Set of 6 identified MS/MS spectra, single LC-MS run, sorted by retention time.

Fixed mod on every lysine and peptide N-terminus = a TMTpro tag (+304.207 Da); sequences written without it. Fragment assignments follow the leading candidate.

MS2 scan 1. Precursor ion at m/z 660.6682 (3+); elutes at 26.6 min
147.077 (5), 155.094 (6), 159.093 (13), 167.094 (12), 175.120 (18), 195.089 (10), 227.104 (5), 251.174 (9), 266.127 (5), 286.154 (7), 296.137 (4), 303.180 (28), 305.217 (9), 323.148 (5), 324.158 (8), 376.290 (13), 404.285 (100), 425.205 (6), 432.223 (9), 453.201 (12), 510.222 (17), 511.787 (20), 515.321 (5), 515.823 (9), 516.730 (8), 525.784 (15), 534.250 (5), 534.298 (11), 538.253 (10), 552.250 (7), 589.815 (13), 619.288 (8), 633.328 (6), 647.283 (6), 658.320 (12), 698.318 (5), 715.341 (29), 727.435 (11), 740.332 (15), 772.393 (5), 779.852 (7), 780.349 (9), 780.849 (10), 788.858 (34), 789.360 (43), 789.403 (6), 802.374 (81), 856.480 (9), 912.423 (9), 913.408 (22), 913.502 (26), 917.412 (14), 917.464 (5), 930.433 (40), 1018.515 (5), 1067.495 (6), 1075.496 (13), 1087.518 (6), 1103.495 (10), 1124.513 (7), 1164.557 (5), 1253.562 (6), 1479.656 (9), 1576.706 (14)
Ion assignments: int(GH-CO) at 167.094 | y1 at 175.120 | int(GH) at 195.089 | int(PE) at 227.104 | int(HQ) at 266.127 | y2-NH3 at 286.154 | y2 at 303.180 | cleaved tag at 305.217 | int(GHQ) at 323.148 | int(PPE) at 324.158 | a1 at 376.290 | b1 at 404.285 | y3 at 432.223 | int(PPEE) at 453.201 | int(PPEEG) at 510.222 | b7++ at 525.784 | y9++ at 534.250 | b8++ at 589.815 | b9++ at 633.328 | int(PPEEGH) at 647.283 | y5 at 658.320 | y6-NH3 at 698.318 | y6 at 715.341 | b4 at 727.435 | y13++ at 740.332 | y14-H2O++ at 779.852 | y14-NH3++ at 780.349 | y14-NH3++ iso1 at 780.849 | y14++ at 788.858 | y14++ iso1 at 789.360 | y7 at 802.374 | b5 at 856.480 | y8-H2O at 912.423 | y8-NH3 at 913.408 | b6 at 913.502 | y8 at 930.433 | y9 at 1067.495 | y10 at 1124.513 | y11 at 1253.562 | y13 at 1479.656 | y14 at 1576.706
Potential peptides:
* VPPEEGHQSGPEEQR	near certain
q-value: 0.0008
Residues the ladder does not order: P3-E4, P11-E12

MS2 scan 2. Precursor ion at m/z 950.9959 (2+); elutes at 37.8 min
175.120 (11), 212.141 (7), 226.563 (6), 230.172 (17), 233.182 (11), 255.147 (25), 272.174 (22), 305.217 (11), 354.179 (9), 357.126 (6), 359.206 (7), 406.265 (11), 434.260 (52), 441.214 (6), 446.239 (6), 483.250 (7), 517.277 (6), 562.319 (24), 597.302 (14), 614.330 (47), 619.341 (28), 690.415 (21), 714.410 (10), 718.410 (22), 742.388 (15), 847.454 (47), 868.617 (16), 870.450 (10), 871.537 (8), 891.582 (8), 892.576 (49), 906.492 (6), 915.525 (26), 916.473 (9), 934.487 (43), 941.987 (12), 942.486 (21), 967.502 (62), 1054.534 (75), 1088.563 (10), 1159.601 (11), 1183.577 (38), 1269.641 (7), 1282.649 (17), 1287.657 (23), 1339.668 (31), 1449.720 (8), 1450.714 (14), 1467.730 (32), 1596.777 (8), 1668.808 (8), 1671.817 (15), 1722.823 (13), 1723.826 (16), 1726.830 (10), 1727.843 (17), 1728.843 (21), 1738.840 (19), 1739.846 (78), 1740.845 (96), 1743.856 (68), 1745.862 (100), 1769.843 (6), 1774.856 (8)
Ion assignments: y1 at 175.120 | y2-NH3 at 255.147 | y2 at 272.174 | cleaved tag at 305.217 | int(PGAQ) at 354.179 | y3 at 359.206 | a1 at 406.265 | b1 at 434.260 | y4 at 446.239 | y5 at 517.277 | b2 at 562.319 | y6-NH3 at 597.302 | y6 at 614.330 | b3 at 619.341 | a4 at 690.415 | b4 at 718.410 | y7 at 742.388 | b5 at 847.454 | y9 at 870.450 | a6 at 906.492 | b6-H2O at 916.473 | b6 at 934.487 | prec-H2O++ at 941.987 | prec-NH3++ at 942.486 | y10 at 967.502 | y11 at 1054.534 | b8 at 1088.563 | b9 at 1159.601 | y12 at 1183.577 | b10-H2O at 1269.641 | y13 at 1282.649 | b10 at 1287.657 | y14 at 1339.668 | y15-H2O at 1449.720 | y15-NH3 at 1450.714 | y15 at 1467.730
Potential peptides:
* EQGVESPGAQPASSPR	near certain
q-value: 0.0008
Residues the ladder does not order: none

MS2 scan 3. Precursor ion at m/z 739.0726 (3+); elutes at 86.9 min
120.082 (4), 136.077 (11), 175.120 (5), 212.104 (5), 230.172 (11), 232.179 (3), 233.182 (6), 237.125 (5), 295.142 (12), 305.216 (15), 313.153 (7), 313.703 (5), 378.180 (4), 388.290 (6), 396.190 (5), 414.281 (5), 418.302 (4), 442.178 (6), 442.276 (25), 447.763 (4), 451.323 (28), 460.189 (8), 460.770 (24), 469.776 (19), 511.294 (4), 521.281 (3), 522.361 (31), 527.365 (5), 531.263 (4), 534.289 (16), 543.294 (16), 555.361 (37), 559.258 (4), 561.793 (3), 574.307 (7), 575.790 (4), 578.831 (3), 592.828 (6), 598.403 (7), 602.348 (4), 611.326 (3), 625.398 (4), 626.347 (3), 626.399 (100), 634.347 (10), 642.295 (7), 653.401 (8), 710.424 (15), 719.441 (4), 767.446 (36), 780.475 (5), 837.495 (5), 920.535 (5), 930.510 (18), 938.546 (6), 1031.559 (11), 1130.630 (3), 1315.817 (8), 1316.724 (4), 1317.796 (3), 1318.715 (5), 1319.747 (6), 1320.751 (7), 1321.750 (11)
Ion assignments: immonium Y at 136.077 | int(PGG) at 212.104 | cleaved tag at 305.216 | int(PGGT) at 313.153 | b3++ at 313.703 | a1 at 414.281 | b1 at 442.276 | y1 at 451.323 | int(PGGTM[Oxidation]) at 460.189 | b7-H2O++ at 460.770 | b7++ at 469.776 | y2 at 522.361 | a2 at 527.365 | b8-H2O++ at 534.289 | b8++ at 543.294 | b2 at 555.361 | int(PGGTM[Oxidation]V) at 559.258 | b9++ at 592.828 | a3 at 598.403 | b3 at 626.399 | b10-H2O++ at 634.347 | y3 at 653.401 | y4 at 710.424 | y5 at 767.446 | b5 at 780.475 | b6 at 837.495 | b7-H2O at 920.535 | y6 at 930.510 | b7 at 938.546 | y7 at 1031.559 | y8 at 1130.630
Potential peptides:
* HLAPGGTM[Oxidation]VTYGGMAK	near certain
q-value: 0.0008
Residues the ladder does not order: P4-G5

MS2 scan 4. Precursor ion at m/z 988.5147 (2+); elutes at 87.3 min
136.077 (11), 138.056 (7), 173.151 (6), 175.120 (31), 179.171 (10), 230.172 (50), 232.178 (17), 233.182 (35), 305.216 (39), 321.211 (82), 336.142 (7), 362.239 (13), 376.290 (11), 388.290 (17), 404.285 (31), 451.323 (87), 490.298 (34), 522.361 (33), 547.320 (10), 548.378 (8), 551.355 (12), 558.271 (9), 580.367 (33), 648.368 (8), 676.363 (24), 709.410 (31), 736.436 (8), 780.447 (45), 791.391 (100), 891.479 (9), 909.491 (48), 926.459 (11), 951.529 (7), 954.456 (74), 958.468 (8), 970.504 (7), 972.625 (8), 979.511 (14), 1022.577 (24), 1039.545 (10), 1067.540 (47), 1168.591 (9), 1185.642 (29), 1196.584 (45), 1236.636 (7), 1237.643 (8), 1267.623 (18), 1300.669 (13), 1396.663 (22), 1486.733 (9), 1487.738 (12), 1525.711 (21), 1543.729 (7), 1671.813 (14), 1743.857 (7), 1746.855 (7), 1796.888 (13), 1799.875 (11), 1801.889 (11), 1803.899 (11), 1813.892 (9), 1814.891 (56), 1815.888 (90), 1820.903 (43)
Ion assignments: immonium Y at 136.077 | cleaved tag at 305.216 | b1 at 362.239 | y1 at 451.323 | b2 at 490.298 | b3 at 547.320 | y2 at 580.367 | a4 at 648.368 | b4 at 676.363 | y3 at 709.410 | y4 at 780.447 | b5 at 791.391 | y5-H2O at 891.479 | y5 at 909.491 | a6 at 926.459 | b6 at 954.456 | prec-H2O++ at 979.511 | y6 at 1022.577 | a7 at 1039.545 | b7 at 1067.540 | a8 at 1168.591 | y7 at 1185.642 | b8 at 1196.584 | b9 at 1267.623 | y8 at 1300.669 | b10 at 1396.663 | y10 at 1486.733 | y10 iso1 at 1487.738 | b11 at 1525.711
Potential peptides:
* GQGEDYIEAEEK	near certain
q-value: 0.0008
Residues the ladder does not order: none

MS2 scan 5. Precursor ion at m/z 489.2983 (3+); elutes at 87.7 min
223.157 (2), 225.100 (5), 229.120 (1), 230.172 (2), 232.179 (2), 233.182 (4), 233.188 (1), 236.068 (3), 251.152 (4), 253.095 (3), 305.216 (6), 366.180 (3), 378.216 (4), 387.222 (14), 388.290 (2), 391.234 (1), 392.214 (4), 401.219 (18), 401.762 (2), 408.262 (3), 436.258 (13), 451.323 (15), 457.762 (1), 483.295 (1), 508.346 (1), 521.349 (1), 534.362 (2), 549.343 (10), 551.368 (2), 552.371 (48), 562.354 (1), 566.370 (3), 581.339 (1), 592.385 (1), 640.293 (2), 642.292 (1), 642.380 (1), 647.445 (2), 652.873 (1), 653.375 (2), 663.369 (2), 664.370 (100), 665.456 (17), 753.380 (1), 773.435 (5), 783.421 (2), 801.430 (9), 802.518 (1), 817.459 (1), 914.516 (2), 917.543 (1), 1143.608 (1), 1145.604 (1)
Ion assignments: int(HL-CO) at 223.157 | int(DH-CO) at 225.100 | int(LD) at 229.120 | int(HL) at 251.152 | int(DH) at 253.095 | cleaved tag at 305.216 | int(LDH) at 366.180 | b4-H2O++ at 392.214 | b4++ at 401.219 | y4++ at 401.762 | a1 at 408.262 | b1 at 436.258 | y1 at 451.323 | b5++ at 457.762 | prec-H2O+++ at 483.295 | a2 at 521.349 | y2-H2O at 534.362 | b2 at 549.343 | y2 at 552.371 | y3-H2O at 647.445 | b3 at 664.370 | y3 at 665.456 | a4 at 773.435 | b4-H2O at 783.421 | b4 at 801.430 | y4 at 802.518 | b5 at 914.516 | y5 at 917.543
Potential peptides:
* MLDHLTK	near certain
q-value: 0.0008
Residues the ladder does not order: none

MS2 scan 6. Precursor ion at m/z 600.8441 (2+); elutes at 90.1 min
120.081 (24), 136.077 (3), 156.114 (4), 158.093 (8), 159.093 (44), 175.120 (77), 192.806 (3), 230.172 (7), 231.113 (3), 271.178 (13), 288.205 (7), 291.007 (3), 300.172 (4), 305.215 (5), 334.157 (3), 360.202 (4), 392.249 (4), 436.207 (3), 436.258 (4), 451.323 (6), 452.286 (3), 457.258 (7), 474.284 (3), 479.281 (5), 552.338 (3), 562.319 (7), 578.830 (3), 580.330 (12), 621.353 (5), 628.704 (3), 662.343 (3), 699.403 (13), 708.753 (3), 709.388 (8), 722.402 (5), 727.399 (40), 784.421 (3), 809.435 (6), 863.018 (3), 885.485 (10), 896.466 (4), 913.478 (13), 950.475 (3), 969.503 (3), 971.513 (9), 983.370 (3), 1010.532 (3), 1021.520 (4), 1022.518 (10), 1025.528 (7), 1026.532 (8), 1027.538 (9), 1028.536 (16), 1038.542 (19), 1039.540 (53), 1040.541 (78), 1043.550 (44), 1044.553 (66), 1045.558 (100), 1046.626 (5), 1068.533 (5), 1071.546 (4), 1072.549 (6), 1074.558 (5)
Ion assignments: immonium F at 120.081 | y1-NH3 at 158.093 | immonium W at 159.093 | y1 at 175.120 | y2-NH3 at 271.178 | y2 at 288.205 | cleaved tag at 305.215 | b1 at 392.249 | y3-NH3 at 457.258 | y3 at 474.284 | b2 at 479.281 | a3 at 552.338 | b3-H2O at 562.319 | b3 at 580.330 | y4 at 621.353 | a4 at 699.403 | b4-H2O at 709.388 | y5 at 722.402 | b4 at 727.399 | y6 at 809.435 | a5 at 885.485 | b5 at 913.478
Potential peptides:
* SSTFWLR	near certain
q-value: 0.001
Residues the ladder does not order: none

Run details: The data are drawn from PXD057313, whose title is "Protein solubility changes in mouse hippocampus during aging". Organism of origin: Mus musculus. The study examines how protein solubility changes in the mouse hippocampus during aging, profiling soluble and insoluble protein fractions. Samples from different ages and fractions were labelled with 18-plex TMT, pooled, and fractionated by basic pH reverse phase chromatography, so each run holds all conditions. Hippocampal tissue fractions run on short gels, in-gel trypsin digestion, TMT18-plex labelling, pooled, basic pH RP fractionation, nano C18 90 min gradient LC-MS/MS on Orbitrap Exploris 480, data-dependent HCD. Sample details: run type: fraction series; material: hippocampus; fraction: 11. The enzyme used for digestion was trypsin. Fragment spectra were generated by HCD and measured on Orbitrap Exploris 480.